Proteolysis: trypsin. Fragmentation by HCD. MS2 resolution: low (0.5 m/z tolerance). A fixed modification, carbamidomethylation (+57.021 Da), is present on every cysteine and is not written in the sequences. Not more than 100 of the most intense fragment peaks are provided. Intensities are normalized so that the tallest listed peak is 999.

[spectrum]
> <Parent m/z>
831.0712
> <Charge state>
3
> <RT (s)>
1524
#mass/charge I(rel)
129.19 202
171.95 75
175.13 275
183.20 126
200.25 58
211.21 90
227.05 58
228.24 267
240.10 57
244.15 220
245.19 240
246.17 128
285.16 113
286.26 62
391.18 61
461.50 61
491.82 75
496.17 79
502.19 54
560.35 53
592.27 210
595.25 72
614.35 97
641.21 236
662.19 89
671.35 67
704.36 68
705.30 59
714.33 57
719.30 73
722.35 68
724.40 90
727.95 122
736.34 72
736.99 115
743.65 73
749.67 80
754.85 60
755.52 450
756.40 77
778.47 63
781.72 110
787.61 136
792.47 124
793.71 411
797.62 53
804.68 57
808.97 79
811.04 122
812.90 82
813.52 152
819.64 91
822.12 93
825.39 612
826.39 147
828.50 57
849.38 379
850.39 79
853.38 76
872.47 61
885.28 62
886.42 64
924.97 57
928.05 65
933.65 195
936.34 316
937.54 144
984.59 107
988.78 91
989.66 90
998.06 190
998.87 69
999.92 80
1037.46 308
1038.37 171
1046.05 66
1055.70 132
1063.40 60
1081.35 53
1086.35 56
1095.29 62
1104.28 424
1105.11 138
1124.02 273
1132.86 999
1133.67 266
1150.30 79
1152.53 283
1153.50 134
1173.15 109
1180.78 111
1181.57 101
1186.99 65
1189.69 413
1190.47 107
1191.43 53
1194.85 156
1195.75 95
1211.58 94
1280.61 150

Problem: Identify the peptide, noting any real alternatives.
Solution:
#1 INGPDECGRVIKDTSGSISNTDR, probability 99%

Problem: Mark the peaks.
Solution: y21 2+ (1132.86), y21 3+ (755.52), y20 2+ (1104.28), y22 2+ (1189.69), y22 3+ (793.71), y8 (849.38), y9 (936.34), y10 (1037.46), y11 (1152.53), y1 (175.13), b2 (228.24), y12 2+ (641.21), y5 (592.27), y17 2+ (933.65), y18 2+ (998.06), y10 iso1 (1038.37), y12 (1280.61), y9 iso1 (937.54), y11 iso1 (1153.50), y19 2+ (1055.70), y7 (792.47), b13 2+ (727.95), b3 (285.16), b11 (1211.58), b15 2+ (822.12), b2-NH3 (211.21), b15-H2O 2+ (812.90), y16 2+ (853.38), b14 2+ (778.47), y3 (391.18)

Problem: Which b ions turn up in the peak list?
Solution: b2, b3, b11, b13, b14 and b15.

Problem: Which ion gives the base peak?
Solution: m/z 1132.86 corresponds to y21 2+, i.e. the last 21 residues (GPDECGRVIKDTSGSISNTDR), charge 2+.